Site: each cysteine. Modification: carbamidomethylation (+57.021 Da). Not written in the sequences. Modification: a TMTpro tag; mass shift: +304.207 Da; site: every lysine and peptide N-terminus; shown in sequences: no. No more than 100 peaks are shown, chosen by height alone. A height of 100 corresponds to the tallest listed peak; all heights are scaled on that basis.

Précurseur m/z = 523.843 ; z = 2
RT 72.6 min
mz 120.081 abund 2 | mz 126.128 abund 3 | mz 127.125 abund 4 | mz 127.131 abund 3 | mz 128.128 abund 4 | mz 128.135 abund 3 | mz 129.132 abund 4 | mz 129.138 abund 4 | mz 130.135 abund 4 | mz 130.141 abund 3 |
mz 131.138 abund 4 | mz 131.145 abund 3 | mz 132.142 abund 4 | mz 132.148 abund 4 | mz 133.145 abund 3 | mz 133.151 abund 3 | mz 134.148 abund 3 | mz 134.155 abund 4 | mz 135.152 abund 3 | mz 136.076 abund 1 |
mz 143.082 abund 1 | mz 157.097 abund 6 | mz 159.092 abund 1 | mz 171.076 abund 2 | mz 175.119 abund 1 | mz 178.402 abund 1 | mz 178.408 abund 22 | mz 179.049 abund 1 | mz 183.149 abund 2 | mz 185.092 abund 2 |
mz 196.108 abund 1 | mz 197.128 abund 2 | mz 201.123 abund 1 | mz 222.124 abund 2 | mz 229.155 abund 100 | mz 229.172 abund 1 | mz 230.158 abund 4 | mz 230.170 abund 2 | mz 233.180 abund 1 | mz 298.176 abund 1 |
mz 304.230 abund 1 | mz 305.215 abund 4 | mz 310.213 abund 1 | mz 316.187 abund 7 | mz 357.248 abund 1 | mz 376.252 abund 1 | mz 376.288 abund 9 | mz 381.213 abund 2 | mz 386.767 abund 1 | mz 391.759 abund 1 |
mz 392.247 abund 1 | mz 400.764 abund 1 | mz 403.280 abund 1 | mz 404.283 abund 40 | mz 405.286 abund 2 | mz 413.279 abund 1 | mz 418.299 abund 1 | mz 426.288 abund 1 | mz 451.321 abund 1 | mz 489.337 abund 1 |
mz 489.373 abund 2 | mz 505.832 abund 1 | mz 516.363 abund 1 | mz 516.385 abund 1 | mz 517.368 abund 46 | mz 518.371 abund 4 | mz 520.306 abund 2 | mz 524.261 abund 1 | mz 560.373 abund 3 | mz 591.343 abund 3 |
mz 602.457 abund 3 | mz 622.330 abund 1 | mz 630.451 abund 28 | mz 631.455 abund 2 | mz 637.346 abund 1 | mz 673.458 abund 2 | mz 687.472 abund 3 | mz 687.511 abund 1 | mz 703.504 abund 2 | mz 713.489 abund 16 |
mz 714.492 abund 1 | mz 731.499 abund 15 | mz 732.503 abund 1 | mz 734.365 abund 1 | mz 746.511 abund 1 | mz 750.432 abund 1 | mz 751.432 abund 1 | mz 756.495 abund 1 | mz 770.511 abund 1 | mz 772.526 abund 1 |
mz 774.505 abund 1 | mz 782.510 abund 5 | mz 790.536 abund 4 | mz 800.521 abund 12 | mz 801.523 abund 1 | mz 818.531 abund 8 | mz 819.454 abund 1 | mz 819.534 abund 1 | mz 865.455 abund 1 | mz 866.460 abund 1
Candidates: {"VILTSPL": "95%"}
Molecular formula: C43[13C]7H88N8[15N]2O13 | Share of listed intensity explained: 81% | Cleavages seen: 5 of 6 | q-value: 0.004 | Precursor neutral mass: 1045.671 Da | Order not fixed by the main ion series: P6-L7
Marked peaks: [(126.13, "reporter"), (127.13, "reporter"), (127.13, "reporter"), (128.13, "reporter"), (128.14, "reporter"), (129.13, "reporter"), (129.14, "reporter"), (130.14, "reporter"), (130.14, "reporter"), (131.14, "reporter"), (131.15, "reporter"), (132.14, "reporter"), (132.15, "reporter"), (133.15, "reporter"), (133.15, "reporter"), (134.15, "reporter"), (134.16, "reporter"), (135.15, "reporter"), (157.10, "int SP-CO"), (185.09, "int SP"), (229.16, "y2"), (230.16, "y2 iso1"), (298.18, "y3-H2O"), (305.22, "tag ion"), (316.19, "y3"), (376.29, "a1"), (404.28, "b1"), (405.29, "b1 iso1"), (489.37, "a2"), (517.37, "b2"), (518.37, "b2 iso1"), (602.46, "a3"), (630.45, "b3"), (631.46, "b3 iso1"), (703.50, "a4"), (713.49, "b4-H2O"), (714.49, "b4-H2O iso1"), (731.50, "b4"), (732.50, "b4 iso1"), (790.54, "a5"), (800.52, "b5-H2O"), (801.52, "b5-H2O iso1"), (818.53, "b5"), (819.53, "b5 iso1")]

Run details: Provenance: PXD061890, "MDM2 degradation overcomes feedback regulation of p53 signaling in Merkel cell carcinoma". Species of origin: Homo sapiens. The proteins were cleaved with trypsin. Acquired on Orbitrap Fusion Lumos with HCD.